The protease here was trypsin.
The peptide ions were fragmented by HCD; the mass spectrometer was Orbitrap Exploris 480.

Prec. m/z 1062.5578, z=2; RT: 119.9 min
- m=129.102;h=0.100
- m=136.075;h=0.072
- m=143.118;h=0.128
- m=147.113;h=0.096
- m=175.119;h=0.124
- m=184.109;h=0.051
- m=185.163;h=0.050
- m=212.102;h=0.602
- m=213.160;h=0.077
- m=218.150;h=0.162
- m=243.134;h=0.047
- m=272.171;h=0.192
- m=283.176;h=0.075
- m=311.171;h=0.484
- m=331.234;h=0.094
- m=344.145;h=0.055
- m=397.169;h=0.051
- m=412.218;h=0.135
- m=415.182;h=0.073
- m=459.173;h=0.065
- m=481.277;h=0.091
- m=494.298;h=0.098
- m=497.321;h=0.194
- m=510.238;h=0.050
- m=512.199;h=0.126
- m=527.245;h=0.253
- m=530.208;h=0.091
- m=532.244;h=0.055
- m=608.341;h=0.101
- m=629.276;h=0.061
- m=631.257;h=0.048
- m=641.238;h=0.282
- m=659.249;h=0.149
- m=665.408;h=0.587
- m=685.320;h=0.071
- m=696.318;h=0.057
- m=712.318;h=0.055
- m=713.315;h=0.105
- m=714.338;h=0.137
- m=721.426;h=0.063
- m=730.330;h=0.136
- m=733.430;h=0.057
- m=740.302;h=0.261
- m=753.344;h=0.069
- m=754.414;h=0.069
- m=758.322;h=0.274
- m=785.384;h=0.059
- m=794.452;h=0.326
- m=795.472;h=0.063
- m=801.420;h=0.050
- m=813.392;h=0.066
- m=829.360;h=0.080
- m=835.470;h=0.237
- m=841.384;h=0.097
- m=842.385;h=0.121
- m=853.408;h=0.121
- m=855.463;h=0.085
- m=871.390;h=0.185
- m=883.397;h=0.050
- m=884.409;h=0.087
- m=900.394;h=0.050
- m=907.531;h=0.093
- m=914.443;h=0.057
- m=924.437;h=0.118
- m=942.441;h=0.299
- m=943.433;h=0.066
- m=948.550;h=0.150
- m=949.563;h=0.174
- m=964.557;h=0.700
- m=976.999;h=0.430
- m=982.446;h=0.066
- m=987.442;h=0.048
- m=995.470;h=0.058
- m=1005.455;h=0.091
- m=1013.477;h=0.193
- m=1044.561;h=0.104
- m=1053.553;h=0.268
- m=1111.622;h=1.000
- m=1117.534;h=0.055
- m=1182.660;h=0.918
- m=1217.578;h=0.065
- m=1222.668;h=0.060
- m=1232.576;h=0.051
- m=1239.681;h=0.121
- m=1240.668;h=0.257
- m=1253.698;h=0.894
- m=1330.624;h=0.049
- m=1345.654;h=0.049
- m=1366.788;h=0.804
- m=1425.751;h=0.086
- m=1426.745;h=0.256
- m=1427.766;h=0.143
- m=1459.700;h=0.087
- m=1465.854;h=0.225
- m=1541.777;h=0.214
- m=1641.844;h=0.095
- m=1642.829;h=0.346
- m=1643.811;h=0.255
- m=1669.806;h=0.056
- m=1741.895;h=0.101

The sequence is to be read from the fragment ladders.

For the precursor at m/z 1062.5578 in charge state 2+, the neutral mass is 2123.101 Da.

y ions: C-terminus first, starting mass water plus a proton (19.018):
y1 175.119: +156.101 = R
y2 272.171: +97.052 = P
y4 497.321: +225.150 = possibly K + P
y6 665.408: +168.087 = possibly A + P
y7 794.452: +129.044 = E
y8 907.531: +113.079 = L/I
y9 964.557: +57.026 = G
y10 1111.622: +147.065 = F
y11 1182.660: +71.038 = A
y12 1253.698: +71.038 = A
y13 1366.788: +113.090 = L/I
y14 1465.854: +99.066 = V
From the last y ion up to MH+: 658.25 = a gap that this step does not resolve

b ions, from the N-terminus, starting at a proton (1.007):
b? 415.182: +414.175 = a gap that this step does not resolve
b? 530.208: +115.026 = D
b? 659.249: +129.041 = E
b? 758.322: +99.073 = V
b? 942.441: +184.119 = possibly A + L/I
b? 1013.477: +71.036 = A
b? 1217.578: +204.101 = possibly F + G
b? 1459.700: +242.122 = possibly E + L/I, or K + N

Sequence with mass gaps: [414.175 Da]DEVLAAFGLE[168.087 Da][225.150 Da]PR. Any L could be I.

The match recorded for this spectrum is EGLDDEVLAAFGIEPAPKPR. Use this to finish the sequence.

- EGLD: calculated 414.175, observed 414.175
- PA: calculated 168.090, observed 168.087
- PK: calculated 225.148, observed 225.150
The peptide's calculated mass is 2123.090 Da.

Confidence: 99%
Assignments: {"y1+": 175.119, "int(VL-CO)": 185.163, "int(VL)": 213.160, "int(IE)": 243.134, "y2+": 272.171, "int(LDD)": 344.145, "b4-H2O+": 397.169, "b4+": 415.182, "int(DDEV)": 459.173, "y4+": 497.321, "b5-H2O+": 512.199, "b5+": 530.208, "a6+": 631.257, "b6-H2O+": 641.238, "b6+": 659.249, "y6+": 665.408, "y14++": 733.430, "b7-H2O+": 740.302, "b7+": 758.322, "y7+": 794.452, "y16++": 855.463, "y8+": 907.531, "a9+": 914.443, "b9-H2O+": 924.437, "b9+": 942.441, "y9+": 964.557, "b10-H2O+": 995.470, "b10+": 1013.477, "prec-H2O++": 1053.553, "y10+": 1111.622, "y11+": 1182.660, "b12+": 1217.578, "y12+": 1253.698, "y13+": 1366.788, "b14+": 1459.700, "y14+": 1465.854}